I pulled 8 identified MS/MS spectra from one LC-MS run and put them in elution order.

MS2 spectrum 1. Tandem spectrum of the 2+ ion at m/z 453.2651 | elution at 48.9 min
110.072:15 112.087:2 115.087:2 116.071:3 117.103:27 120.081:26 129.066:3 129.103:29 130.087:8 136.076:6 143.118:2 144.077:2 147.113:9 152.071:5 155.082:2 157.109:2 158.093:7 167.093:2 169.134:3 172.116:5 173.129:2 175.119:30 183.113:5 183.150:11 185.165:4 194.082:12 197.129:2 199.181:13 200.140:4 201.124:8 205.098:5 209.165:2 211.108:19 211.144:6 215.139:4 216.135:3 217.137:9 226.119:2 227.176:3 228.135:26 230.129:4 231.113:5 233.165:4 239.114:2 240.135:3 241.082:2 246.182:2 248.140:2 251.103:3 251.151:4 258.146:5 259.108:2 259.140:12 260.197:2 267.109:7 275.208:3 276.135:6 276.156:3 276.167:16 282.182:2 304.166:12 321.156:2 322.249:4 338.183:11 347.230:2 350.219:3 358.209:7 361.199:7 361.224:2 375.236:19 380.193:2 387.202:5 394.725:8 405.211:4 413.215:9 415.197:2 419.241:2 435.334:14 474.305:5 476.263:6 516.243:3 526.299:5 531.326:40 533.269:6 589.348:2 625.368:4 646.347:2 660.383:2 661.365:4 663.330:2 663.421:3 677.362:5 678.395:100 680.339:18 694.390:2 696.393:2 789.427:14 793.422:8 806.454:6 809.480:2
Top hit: VQFGVVTR
Match confidence: 99%
Mods: none
Calculated monoisotopic mass: 904.5131 Da
Matched intensity: 51%
Bonds covered: 7 of 7
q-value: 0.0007
Organism: Mus musculus
Stretches of unproven order: none
Fragment annotation:
678.395,y6
531.326,y5
175.119,y1
228.135,b2
120.081,imm F
211.108,b2-NH3
375.236,y3
276.167,y2
789.427,y7-NH3
304.166,internal-FGV
259.140,y2-NH3
201.124,internal-VT
394.725,y7-H2O²⁺
158.093,y1-NH3
358.209,y3-NH3
806.454,y7
276.135,internal-QF
183.113,internal-VT-H2O
474.305,y4
205.098,internal-FG
661.365,y6-NH3
200.140,a2
173.129,internal-VT-CO
660.383,y6-H2O
248.140,internal-QF-CO
112.087,imm R-NH3
415.197,b4-NH3
157.109,y1-H2O

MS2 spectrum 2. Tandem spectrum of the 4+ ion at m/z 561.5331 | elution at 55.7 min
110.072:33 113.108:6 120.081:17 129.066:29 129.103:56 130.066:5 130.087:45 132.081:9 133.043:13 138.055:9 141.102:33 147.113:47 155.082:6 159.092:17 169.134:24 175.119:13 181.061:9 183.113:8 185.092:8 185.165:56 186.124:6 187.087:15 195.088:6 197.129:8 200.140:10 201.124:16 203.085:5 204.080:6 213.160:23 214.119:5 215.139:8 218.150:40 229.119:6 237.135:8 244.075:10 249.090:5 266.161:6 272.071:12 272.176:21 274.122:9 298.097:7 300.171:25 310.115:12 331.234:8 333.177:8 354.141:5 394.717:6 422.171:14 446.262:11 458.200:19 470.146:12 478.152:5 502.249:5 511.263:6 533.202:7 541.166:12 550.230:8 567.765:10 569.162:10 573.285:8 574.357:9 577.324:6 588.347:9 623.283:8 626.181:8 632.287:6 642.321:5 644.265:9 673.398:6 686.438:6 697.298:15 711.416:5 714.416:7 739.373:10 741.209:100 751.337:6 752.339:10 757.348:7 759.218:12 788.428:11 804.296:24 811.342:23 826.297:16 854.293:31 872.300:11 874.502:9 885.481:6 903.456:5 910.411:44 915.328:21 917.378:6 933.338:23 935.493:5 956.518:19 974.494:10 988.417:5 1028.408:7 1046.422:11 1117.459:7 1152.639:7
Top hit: LWMAAM[+15.9949]QQDPVASSHKIDAK
Match confidence: 98%
Mods: oxidation on M6
Calculated monoisotopic mass: 2242.0875 Da
Matched intensity: 28%
Bonds covered: 12 of 19
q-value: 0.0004
Organism: Mus musculus
Stretches of unproven order: L1-W2, M3-A4, M6-D9, P10-V11
Fragment annotation:
129.103,y1-H2O
147.113,y1
130.087,y1-NH3
218.150,y2
110.072,imm H
300.171,b2
272.176,a2
956.518,y9
159.092,imm W
201.124,y2-NH3
446.262,y4
200.140,y2-H2O
574.357,y5
274.122,internal-MAA
573.285,b5
333.177,y3
1152.639,y11
885.481,y8
502.249,b4
711.416,y6

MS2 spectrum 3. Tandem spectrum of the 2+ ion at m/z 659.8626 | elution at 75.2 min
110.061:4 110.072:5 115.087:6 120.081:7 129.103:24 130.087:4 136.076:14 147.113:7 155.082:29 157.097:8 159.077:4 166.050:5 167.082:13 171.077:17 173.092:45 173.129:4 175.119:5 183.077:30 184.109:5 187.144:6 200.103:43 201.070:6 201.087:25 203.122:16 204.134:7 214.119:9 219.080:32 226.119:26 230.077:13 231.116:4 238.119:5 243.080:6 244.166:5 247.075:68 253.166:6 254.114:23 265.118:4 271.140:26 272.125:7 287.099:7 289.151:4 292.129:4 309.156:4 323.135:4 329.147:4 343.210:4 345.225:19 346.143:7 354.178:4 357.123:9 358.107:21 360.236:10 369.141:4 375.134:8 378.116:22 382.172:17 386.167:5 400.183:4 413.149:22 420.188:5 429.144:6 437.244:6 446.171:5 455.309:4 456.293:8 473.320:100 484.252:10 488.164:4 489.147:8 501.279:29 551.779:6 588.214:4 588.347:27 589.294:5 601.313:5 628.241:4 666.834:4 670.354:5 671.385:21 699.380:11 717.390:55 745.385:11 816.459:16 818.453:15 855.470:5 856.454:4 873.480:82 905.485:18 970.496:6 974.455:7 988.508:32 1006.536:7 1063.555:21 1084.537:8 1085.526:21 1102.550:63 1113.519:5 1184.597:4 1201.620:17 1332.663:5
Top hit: VGVGTSFGLPQTR
Match confidence: 99%
Mods: none
Calculated monoisotopic mass: 1317.7041 Da
Matched intensity: 10%
Bonds covered: 7 of 12
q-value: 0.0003
Organism: Mus musculus
Stretches of unproven order: V1-G2, S6-F7, G8-L9, P10-T12
Fragment annotation:
501.279,y4
129.103,a2
671.385,y6
1063.555,y10
905.485,y8
484.252,y4-NH3
157.097,b2
1006.536,y9
120.081,imm F
175.119,y1
Probably co-isolated: EAAQMDMVNDGVEDLRGK, 3+, precursor 659.97. Ions: y1 147.113, b2 201.087, y2 204.134, b3 272.125, y3 360.236, b4 400.183, y4 473.320, y5 588.347, y6 717.390, y7 816.459, y8 873.480, y9 988.508, y10 1102.550, y11 1201.620, y12 1332.663

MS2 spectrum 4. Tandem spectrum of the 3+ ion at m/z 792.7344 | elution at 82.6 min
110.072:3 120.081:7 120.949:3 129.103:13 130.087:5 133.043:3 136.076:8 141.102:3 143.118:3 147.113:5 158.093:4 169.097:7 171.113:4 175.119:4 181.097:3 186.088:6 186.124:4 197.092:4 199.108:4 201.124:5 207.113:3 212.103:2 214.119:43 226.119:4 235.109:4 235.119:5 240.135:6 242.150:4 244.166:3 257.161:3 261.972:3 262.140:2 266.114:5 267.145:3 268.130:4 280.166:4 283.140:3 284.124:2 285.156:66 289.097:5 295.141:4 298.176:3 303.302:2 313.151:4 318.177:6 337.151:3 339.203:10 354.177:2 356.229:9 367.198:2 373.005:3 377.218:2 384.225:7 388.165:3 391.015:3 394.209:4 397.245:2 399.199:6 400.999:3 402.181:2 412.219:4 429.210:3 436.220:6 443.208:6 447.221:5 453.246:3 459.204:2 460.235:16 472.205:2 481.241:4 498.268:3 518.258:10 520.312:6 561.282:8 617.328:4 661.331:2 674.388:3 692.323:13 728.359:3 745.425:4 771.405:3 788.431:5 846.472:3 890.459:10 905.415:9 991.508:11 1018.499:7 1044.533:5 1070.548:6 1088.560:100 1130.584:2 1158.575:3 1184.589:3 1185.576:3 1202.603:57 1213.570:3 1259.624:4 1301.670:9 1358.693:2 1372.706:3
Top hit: KTFPTVNPSTGEVIC[+57.0215]QVAEGNK
Match confidence: 90%
Mods: carbamidomethylation on C15
Calculated monoisotopic mass: 2375.1791 Da
Matched intensity: 14%
Bonds covered: 12 of 21
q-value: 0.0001
Organism: Mus musculus
Stretches of unproven order: K1-F3, P4-V6, P8-G11, C15-Q16, G20-N21
Fragment annotation:
129.103,y1-H2O
518.258,y5
905.415,y8
120.081,imm F
1018.499,y9
318.177,y3
788.431,b7
147.113,y1
130.087,y1-NH3
447.221,y4
617.328,y6
1259.624,b12
674.388,b6
429.210,y4-H2O
133.043,imm C(cam)
771.405,b7-NH3
728.359,y7-NH3
1358.693,b13
1130.584,b11
377.218,b3
Probably co-isolated: VNAVNPTVVMTPMGR, 2+, precursor 793.42. Ions: y1 175.119, b2 214.119, b3 285.156, b4 384.225, y4 460.235, b5 498.268, y5 561.282, y6 692.323, y8 890.459, y9 991.508, y10 1088.560, y11 1202.603, y12 1301.670, y13 1372.706

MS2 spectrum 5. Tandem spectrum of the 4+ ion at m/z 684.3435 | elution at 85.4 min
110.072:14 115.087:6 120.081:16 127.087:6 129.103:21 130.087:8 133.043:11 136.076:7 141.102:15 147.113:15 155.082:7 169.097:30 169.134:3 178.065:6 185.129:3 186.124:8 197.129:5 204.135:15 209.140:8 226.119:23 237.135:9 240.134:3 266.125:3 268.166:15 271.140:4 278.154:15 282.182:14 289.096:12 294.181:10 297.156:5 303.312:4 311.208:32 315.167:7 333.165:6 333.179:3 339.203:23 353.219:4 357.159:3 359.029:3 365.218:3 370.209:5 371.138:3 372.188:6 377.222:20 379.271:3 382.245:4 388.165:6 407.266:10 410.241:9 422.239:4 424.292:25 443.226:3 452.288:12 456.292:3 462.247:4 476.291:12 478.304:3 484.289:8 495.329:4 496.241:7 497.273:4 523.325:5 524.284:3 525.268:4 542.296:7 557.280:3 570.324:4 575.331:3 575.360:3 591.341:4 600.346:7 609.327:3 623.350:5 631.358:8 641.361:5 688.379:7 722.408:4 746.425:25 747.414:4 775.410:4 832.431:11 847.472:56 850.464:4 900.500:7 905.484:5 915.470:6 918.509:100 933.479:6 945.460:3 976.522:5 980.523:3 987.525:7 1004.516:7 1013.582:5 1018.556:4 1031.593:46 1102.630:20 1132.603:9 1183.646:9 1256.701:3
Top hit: VREVFGSGTAC[+57.0215]QVC[+57.0215]PVHQILYEGK
Match confidence: 99%
Mods: carbamidomethylation on C11 and carbamidomethylation on C14
Calculated monoisotopic mass: 2733.3367 Da
Matched intensity: 24%
Bonds covered: 16 of 23
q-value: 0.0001
Organism: Mus musculus
Stretches of unproven order: V1-V4, C11-C14, P15-V16
Fragment annotation:
129.103,y1-H2O
120.081,b2-NH3²⁺
147.113,y1
204.135,y2
110.072,imm H
832.431,b8
133.043,imm C(cam)
1183.646,y10
130.087,y1-NH3
631.358,b5
484.289,b4
186.124,y2-H2O
1004.516,b10
688.379,b6
136.076,imm Y
987.525,y8
315.167,y3-H2O
496.241,y4
933.479,b9
915.470,b9-H2O
976.522,a10
905.484,a9
747.414,a7
775.410,b7
722.408,y6
850.464,y7
609.327,y5
456.292,a4
333.179,y3

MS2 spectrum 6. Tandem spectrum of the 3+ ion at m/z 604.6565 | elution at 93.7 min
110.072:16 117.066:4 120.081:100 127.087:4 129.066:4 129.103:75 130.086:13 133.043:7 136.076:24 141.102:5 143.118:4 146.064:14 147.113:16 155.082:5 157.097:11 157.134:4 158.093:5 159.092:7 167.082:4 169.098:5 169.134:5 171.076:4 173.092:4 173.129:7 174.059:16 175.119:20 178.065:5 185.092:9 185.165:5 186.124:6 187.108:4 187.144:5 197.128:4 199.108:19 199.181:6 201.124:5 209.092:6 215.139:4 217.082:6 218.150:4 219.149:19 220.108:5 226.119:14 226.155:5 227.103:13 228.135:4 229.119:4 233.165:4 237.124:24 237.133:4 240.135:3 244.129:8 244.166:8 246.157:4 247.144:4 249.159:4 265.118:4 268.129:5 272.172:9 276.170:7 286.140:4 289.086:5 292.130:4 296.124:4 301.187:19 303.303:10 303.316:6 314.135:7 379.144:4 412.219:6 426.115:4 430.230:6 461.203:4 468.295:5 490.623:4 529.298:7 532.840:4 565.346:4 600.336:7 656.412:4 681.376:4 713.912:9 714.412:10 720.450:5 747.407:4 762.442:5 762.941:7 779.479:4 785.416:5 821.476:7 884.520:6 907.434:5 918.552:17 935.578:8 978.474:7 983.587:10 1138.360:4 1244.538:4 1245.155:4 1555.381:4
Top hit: [+42.0106]-MDPSEFKPTPLRVPR
Match confidence: 99%
Mods: acetylation on the N-terminus
Calculated monoisotopic mass: 1810.9400 Da
Matched intensity: 30%
Bonds covered: 7 of 14
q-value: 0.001
Organism: Mus musculus
Stretches of unproven order: S4-K7, P8-R12
Fragment annotation:
120.081,imm F
175.119,y1
918.552,y8-NH3
174.059,b1
146.064,a1
714.412,y12²⁺ iso1
713.912,y12²⁺
272.172,y2
935.578,y8
762.941,y13²⁺ iso1
314.135,internal-PSE
186.124,y3²⁺
720.450,y6-NH3
762.442,y13²⁺
468.295,y8²⁺
158.093,y1-NH3
289.086,b2
461.203,internal-PSEF
565.346,internal-PTPLR
296.124,internal-PSE-H2O

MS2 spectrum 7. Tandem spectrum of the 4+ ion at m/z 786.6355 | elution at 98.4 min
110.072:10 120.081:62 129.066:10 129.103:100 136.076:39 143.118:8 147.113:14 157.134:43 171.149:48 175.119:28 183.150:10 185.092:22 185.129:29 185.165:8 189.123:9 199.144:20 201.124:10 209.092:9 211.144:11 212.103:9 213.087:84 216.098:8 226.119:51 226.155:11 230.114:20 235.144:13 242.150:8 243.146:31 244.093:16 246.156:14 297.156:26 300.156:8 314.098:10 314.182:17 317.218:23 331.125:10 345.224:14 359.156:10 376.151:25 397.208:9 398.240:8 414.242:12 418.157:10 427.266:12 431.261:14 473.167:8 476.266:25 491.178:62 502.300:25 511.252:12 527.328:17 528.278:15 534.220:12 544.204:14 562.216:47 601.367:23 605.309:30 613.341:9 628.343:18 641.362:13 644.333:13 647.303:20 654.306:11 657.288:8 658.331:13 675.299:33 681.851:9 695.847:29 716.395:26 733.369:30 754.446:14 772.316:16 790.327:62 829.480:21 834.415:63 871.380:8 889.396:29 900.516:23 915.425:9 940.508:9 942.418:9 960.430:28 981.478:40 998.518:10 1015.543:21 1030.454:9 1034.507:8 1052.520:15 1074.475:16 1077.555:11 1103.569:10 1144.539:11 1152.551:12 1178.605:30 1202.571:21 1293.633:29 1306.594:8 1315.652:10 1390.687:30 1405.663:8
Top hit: VVPKGEDKEMDIYVSSQDAAFTQEMVAR
Match confidence: 90%
Mods: none
Calculated monoisotopic mass: 3142.4951 Da
Matched intensity: 22%
Bonds covered: 10 of 27
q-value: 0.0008
Organism: Mus musculus
Stretches of unproven order: P3-A19
Fragment annotation:
834.415,y7
120.081,imm F
171.149,a2
981.478,y8
136.076,imm Y
733.369,y6
605.309,y5
175.119,y1
476.266,y4
199.144,b2
1052.520,y9
345.224,y3
246.156,y2
331.125,internal-SQD
418.157,internal-SSQD
359.156,internal-TQE
1034.507,y9-H2O

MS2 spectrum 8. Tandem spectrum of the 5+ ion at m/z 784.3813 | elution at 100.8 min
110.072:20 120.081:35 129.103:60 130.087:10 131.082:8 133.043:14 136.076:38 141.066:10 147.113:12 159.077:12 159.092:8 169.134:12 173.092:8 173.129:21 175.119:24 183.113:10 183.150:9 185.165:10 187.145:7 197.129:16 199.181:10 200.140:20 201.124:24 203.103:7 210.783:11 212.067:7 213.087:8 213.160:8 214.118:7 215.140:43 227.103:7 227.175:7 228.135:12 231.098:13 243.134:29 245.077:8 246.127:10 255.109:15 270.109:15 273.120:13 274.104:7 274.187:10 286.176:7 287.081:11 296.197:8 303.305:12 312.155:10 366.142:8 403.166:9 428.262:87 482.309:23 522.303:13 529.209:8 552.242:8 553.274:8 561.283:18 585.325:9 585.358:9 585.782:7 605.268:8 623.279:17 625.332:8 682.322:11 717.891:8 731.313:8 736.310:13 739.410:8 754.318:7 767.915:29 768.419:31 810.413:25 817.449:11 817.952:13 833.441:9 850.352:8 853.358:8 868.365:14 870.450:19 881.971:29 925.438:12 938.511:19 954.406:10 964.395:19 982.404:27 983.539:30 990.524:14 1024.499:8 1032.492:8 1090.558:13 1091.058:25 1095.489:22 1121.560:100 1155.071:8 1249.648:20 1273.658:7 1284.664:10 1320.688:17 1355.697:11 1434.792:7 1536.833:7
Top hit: EDAVHAMNNLNGTELEGSC[+57.0215]LEVTLAKPVDKEQYSR
Match confidence: 99%
Mods: carbamidomethylation on C19
Calculated monoisotopic mass: 3916.8571 Da
Matched intensity: 46%
Bonds covered: 23 of 34
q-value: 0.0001
Organism: Mus musculus
Stretches of unproven order: E1-D2, A3-H5, G12-L15, G17-C19, T23-L24, Q32-S34
Fragment annotation:
1121.560,y9
136.076,imm Y
768.419,y13²⁺ iso1
881.971,y15²⁺
767.915,y13²⁺
982.404,b9
810.413,y6
1091.058,y19²⁺ iso1
175.119,y1
1095.489,b10
1249.648,y10
110.072,imm H
964.395,b9-H2O
938.511,y16²⁺
561.283,y9²⁺
1320.688,y11
623.279,b6
255.109,internal-NGT-H2O
868.365,b8
133.043,imm C(cam)
1090.558,y19²⁺
273.120,internal-NGT
736.310,b7-H2O
817.952,y14²⁺ iso1
925.438,y7
682.322,y5
817.449,y14²⁺
312.155,internal-PVD
954.406,a9
403.166,internal-C[+57.0215]LE
1024.499,y8
850.352,b8-H2O
553.274,y4
625.332,y10²⁺
245.077,b2
1155.071,y20²⁺
552.242,b5
605.268,b11²⁺
274.104,internal-EGS
754.318,b7
286.176,internal-TLA

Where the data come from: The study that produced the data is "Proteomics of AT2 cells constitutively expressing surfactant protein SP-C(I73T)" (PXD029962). Source organism: Mus musculus. Sample conditions: strain: C57BL/6J; material: isolated lung alveolar type 2 cells; genotype: wild type (WT/CreERT). Proteolysis was carried out with trypsin. How were the spectra acquired? On Q Exactive HF, using HCD.